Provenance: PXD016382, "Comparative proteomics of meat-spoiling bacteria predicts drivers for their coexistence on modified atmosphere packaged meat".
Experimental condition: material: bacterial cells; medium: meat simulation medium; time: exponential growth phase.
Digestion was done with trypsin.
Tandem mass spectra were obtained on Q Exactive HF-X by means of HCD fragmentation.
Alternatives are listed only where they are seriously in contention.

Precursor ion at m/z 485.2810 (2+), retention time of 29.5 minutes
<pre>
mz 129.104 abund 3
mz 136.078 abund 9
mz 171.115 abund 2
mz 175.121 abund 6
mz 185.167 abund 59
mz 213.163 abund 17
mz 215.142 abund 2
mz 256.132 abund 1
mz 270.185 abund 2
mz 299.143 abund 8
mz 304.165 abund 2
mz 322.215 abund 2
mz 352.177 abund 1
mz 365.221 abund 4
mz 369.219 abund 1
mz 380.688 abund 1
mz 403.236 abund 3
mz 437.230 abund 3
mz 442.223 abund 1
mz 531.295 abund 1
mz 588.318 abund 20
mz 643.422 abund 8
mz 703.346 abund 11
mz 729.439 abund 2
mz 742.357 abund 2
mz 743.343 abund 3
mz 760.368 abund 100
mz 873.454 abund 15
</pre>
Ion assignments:
136.078  Imm-Y
299.143  a2
322.215  y6^2
643.422  y6
Candidate: YYPSALKK
Confidence: 60%
Precursor neutral mass: 968.547 Da